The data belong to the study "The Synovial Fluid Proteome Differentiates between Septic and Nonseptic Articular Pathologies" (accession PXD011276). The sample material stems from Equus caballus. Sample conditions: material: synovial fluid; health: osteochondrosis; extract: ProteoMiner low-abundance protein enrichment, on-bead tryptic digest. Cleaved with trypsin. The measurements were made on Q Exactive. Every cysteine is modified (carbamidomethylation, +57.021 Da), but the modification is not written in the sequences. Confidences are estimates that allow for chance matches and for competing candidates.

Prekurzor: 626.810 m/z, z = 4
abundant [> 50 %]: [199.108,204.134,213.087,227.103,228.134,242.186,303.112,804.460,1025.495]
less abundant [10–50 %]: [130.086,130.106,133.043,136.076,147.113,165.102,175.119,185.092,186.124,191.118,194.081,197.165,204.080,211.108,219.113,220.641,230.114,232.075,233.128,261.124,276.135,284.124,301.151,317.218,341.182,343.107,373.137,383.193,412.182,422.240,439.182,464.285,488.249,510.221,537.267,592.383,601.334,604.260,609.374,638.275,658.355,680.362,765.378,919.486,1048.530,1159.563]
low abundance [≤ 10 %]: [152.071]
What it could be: {"LKPEPDAQCAAFQEDPDKFLGK": "90%"}
Matched intensity: 46%
Backbone bonds with an ion: 10 of 21
Fragment annotation:
ion	m/z
y1	147.113
y2	204.134
y3	317.218
y4	464.285
y5	592.383
y7	804.460
y8	919.486
y9	1048.530
b2	242.186
b6	680.362
y1-17	130.086
y2-18	186.124
y10-17	1159.563
PDA internal	284.124
CAA internal	303.112
PDK internal	341.182
QED internal	373.137
PDAQ internal	412.182
PEPD internal	439.182
PDKF internal	488.249
PEPDA internal	510.221
PDKFL internal	601.334
PEPDAQ internal	638.275
PDKFLG internal	658.355
imm(C(cam))	133.043